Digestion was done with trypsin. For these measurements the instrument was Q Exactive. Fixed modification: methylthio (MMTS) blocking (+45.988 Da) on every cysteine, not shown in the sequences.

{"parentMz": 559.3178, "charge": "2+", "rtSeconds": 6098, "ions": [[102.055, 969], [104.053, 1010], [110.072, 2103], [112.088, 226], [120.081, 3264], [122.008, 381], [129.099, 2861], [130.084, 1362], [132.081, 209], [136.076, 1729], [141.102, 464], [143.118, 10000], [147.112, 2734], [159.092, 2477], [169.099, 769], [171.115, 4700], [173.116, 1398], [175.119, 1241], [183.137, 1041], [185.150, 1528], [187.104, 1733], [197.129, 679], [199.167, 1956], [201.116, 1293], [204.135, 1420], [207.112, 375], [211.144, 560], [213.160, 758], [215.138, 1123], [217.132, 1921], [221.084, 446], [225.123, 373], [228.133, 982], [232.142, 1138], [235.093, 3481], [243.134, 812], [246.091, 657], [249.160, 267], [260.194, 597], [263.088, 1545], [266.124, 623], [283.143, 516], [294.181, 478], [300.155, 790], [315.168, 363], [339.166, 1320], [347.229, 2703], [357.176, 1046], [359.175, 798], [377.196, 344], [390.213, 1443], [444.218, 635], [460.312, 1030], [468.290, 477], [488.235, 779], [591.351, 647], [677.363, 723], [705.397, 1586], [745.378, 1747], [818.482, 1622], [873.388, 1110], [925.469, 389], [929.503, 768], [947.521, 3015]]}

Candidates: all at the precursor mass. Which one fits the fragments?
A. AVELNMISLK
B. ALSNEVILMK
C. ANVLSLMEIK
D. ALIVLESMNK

A, namely AVELNMISLK.

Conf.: firm
Labelled peaks: immonium E at 102.055; immonium M at 104.053; a2 at 143.118; y1 at 147.112; b2 at 171.115; y2 at 260.194; b3 at 300.155; internal ELN-H2O at 339.166; y3 at 347.229; internal ELN at 357.176; internal LNM at 359.175; y4 at 460.312; y5 at 591.351; y6 at 705.397; y7 at 818.482; y8-H2O at 929.503; y8 at 947.521